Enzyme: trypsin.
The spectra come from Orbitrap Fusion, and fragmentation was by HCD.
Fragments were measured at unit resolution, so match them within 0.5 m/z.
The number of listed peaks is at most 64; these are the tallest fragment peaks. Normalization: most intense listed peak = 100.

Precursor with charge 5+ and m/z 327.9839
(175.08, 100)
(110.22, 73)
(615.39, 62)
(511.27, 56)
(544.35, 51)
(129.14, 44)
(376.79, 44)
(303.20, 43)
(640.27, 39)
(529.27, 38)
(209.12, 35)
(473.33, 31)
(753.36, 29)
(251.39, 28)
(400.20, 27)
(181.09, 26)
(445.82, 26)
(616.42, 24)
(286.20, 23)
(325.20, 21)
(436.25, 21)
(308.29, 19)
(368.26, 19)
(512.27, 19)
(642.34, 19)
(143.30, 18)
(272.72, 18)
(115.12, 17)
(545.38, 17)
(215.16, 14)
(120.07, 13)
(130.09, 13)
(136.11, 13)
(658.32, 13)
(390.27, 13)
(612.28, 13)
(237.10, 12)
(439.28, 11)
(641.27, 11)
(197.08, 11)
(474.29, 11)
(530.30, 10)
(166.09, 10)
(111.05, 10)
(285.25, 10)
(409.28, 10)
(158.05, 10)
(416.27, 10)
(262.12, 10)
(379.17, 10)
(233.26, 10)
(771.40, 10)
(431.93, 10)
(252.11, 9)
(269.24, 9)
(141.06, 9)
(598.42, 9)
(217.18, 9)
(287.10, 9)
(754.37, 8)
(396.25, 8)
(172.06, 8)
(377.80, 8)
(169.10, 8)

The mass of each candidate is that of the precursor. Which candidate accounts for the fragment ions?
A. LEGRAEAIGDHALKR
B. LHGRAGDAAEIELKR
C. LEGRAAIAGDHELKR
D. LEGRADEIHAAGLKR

D
Matched b and y fragment ions: 5 for A, 11 for B, 9 for C and 17 for D.

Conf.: 99%
Peak identities: y1 (175.08), immonium H (110.22), y6 (615.39), b9^2+ (511.27), y5 (544.35), y7^2+ (376.79), y2 (303.20), y4 (473.33), y6 iso1 (616.42), y2-NH3 (286.20), b6 (642.34), y5 iso1 (545.38), a2 (215.16), y4 iso1 (474.29), y2-H2O (285.25), y1-NH3 (158.05), y3 (416.27), b7 (771.40)